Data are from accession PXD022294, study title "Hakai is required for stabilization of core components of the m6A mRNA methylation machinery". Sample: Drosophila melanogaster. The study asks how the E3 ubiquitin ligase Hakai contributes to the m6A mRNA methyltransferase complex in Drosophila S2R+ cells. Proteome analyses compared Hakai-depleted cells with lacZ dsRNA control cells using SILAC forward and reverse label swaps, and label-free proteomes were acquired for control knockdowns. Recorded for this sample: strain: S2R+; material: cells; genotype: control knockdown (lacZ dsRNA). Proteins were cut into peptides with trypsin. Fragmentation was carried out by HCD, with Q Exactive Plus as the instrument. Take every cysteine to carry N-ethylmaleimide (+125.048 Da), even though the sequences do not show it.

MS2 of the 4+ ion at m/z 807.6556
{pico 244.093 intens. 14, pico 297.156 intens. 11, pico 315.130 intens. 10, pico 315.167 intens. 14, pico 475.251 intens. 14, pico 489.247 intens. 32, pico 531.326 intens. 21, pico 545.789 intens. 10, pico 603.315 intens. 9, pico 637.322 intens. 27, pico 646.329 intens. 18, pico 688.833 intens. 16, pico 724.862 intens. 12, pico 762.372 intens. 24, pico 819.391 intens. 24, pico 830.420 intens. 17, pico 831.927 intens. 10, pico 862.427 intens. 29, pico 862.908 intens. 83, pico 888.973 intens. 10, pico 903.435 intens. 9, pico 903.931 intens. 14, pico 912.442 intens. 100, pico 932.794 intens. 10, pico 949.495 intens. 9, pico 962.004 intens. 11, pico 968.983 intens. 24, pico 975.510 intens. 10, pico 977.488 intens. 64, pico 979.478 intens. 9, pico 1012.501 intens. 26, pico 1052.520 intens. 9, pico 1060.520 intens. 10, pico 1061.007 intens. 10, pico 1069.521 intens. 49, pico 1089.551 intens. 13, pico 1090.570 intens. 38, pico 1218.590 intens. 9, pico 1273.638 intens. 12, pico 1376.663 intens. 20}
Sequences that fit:
1) AVIM(+15.99)RENFINSIVSNFGTENITDDVREK	0.99
Mods: oxidation on M4
Elemental formula: C138H223N39O48S
Intensity explained: 85%
Bonds covered: 15 of 27
Measured neutral mass: 3226.593 Da
Residues the ladder does not order: A1-N7, G17-T18, T22-D24, V25-K28
Fragment ions:
912.442	y16 2+
862.908	y15 2+
977.488	b8
1069.521	y19 2+
1090.570	b9
489.247	b8 2+
862.427	y7
637.322	b11-H2O 2+
1012.501	y18 2+
968.983	y17 2+
819.391	y14 2+
762.372	y13 2+
531.326	y4
1376.663	y12
646.329	b11 2+
830.420	b7
688.833	y12 2+
244.093	int(EN)
903.931	y16-NH3 2+
315.167	y5-NH3 2+
1089.551	y9
1273.638	b11-H2O
1060.520	y19-H2O 2+
545.789	b9 2+
975.510	y8
903.435	y16-H2O 2+
1218.590	y10
949.495	a8